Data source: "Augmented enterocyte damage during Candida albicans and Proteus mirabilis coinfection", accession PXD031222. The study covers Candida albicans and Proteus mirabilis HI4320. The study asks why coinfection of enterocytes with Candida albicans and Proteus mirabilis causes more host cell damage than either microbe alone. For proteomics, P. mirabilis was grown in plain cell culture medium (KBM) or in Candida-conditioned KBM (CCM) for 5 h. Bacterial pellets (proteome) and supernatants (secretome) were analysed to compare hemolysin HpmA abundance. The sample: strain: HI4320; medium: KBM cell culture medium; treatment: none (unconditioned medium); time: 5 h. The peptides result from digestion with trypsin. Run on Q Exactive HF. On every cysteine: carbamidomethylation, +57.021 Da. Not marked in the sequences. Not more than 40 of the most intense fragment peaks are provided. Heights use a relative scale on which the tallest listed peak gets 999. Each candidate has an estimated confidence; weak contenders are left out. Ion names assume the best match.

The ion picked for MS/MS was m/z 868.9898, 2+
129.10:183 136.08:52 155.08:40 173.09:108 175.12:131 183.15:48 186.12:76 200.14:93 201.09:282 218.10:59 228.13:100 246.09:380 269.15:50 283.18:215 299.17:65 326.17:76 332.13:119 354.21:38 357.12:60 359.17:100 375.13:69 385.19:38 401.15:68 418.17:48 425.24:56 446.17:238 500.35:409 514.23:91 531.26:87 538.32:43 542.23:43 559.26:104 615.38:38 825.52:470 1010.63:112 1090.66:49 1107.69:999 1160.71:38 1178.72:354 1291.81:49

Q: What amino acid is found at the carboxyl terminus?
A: Arginine, R.

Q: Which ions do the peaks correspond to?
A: {"175.12": "y1", "500.35": "y4", "615.38": "y5", "825.52": "y7", "1010.63": "y9", "1107.69": "y10", "1178.72": "y11", "1291.81": "y12", "201.09": "b2", "332.13": "b3", "446.17": "b4", "559.26": "b5", "1090.66": "y10-NH3", "1160.71": "y11-H2O", "542.23": "b5-NH3", "173.09": "a2", "418.17": "a4", "531.26": "a5", "155.08": "int(PG)", "186.12": "int(GK)", "200.14": "int(NI-CO)", "218.10": "int(MN-CO)", "228.13": "int(NI)", "246.09": "int(MN)", "283.18": "int(PGK)", "299.17": "int(NIA)", "326.17": "int(PLD)", "354.21": "int(APGK)", "357.12": "int(EMN-H2O)", "359.17": "int(MNI)", "375.13": "int(EMN)", "425.24": "int(PLDV)", "538.32": "int(PLDVI)"}

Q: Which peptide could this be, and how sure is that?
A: AEMNIAPGKPLDVILR 0.99

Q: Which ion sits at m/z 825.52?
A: m/z 825.52, ion y7, the last 7 residues (PLDVILR), charge 1+.

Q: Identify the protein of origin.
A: Valine--tRNA ligase (valS, B4F2M9, Proteus mirabilis), residues 823 to 838.

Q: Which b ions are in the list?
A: b2, b3, b4 and b5.